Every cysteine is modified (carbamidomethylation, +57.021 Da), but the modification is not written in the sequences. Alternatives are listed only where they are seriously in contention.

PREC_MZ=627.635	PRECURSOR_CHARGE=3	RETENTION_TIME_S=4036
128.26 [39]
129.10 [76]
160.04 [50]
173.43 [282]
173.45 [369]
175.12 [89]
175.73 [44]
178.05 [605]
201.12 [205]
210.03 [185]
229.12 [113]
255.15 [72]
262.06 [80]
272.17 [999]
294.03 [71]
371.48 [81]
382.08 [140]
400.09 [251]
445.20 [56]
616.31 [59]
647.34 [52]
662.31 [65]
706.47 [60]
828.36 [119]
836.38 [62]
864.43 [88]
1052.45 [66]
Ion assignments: y1 175.12, y2 272.17, y5 616.31, y7 864.43, y11 2+ 662.31, b2 229.12, b4 445.20, y2-NH3 255.15, a2 201.12
Call: VEDTISEDKFTQTDPR, probability 0.90
Modifications: none; Formula: C79H125N21O32; Theoretical neutral mass: 1879.8800 Da; Explained intensity: 40%; From protein: Tip-associated protein (Nxf3, Q4ZGD9); Protein positions: 537-552; Taxon: Mus musculus; Observed mass: 1879.883 Da; Stretches of unproven order: V1-E2, D3-T4, S6-K9, F10-T11, Q12-D14

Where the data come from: The sample material stems from Mus musculus. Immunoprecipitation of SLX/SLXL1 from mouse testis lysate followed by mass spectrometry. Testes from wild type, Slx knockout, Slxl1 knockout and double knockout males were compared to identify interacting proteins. Sample conditions: material: testis lysate; treatment: SLX/SLXL1 antibody immunoprecipitation. The digest was prepared with trypsin. The technique used to fragment the peptides was HCD.